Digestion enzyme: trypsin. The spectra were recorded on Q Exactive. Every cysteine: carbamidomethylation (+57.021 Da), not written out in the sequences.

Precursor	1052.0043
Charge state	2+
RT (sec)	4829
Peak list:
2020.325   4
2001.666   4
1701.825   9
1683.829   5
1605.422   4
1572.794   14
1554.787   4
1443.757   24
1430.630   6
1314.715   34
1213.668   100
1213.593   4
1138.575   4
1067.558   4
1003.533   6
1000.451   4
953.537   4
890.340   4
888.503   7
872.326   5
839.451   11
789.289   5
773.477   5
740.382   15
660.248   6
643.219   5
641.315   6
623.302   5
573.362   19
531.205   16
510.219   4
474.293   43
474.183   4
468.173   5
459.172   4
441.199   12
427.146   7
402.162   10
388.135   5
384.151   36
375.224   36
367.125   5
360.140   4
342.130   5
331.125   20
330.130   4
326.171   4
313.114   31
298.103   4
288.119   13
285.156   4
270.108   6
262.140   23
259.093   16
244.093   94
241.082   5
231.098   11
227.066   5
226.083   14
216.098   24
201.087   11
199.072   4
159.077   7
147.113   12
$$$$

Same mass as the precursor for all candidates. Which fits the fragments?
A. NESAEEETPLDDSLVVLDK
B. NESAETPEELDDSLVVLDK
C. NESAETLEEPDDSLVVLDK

Candidate A.

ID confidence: 99%
Assigned peaks: y11 at 1213.668, b2 at 244.093, y4 at 474.293, b4-H2O at 384.151, y3 at 375.224, y12 at 1314.715, b3-H2O at 313.114, y13 at 1443.757, a2 at 216.098, y2 at 262.140, b3 at 331.125, y5 at 573.362, b5 at 531.205, int EE at 259.093, b2-H2O at 226.083, y14 at 1572.794, int ESA at 288.119, y1 at 147.113, int PLDD at 441.199, int AE at 201.087, int ET at 231.098, b4 at 402.162, int SA at 159.077, y8 at 888.503, int PLDDSL at 641.315, y9 at 1003.533, int ESA-H2O at 270.108, b6 at 660.248, b8-H2O at 872.326, int EE-H2O at 241.082, b6-NH3 at 643.219, b2-NH3 at 227.066, b7 at 789.289, int EEE at 388.135, y15-H2O at 1683.829, y7 at 773.477, int EET-H2O at 342.130, b8 at 890.340, int EET at 360.140, y14-H2O at 1554.787, int AEE at 330.130, int PLD at 326.171, int AEEE at 459.172